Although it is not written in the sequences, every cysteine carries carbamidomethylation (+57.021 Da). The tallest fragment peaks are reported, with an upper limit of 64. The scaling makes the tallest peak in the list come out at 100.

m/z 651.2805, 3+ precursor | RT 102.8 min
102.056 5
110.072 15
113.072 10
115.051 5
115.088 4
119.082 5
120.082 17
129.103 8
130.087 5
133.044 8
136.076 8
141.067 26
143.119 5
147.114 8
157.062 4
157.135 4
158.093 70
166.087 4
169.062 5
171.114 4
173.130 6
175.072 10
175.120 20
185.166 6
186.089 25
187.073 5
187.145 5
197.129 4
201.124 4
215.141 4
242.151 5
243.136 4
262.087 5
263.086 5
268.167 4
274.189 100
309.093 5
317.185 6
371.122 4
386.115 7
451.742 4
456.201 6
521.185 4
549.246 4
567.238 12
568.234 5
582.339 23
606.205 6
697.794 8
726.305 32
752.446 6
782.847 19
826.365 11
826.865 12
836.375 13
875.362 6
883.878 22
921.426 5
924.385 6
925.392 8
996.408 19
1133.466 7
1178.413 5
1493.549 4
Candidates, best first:
#1 NAN(deam)SLGGGFHCWTCDVR, almost certain
Modified residues: deamidation on N3
Calculated mass: 1950.8101 Da
From protein: Glycine amidinotransferase, mitochondrial (GATM, P50440)
Protein positions: 397-413
Taxon: Homo sapiens
Explained peaks:
110.072 → immonium H
115.051 → int GG
120.082 → immonium F
133.044 → immonium C(cam)
143.119 → int LG-CO
158.093 → a2
169.062 → b2-NH3
171.114 → int LG
173.130 → int SL-CO
175.120 → y1
186.089 → b2
187.073 → int AN(deam)
201.124 → int SL
262.087 → int TC
274.189 → y2
371.122 → b4-NH3
549.246 → y4
567.238 → y8++
697.794 → y11++
726.305 → y12++
782.847 → y13++
826.365 → y14++
826.865 → y14++ 13C
836.375 → y6
875.362 → y15-NH3++
883.878 → y15++
996.408 → y7
1133.466 → y8

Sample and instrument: Material from Homo sapiens was analysed. Sample details: method: Q Exactive, LC-MS/MS. Protease used: trypsin. Fragmentation type: HCD.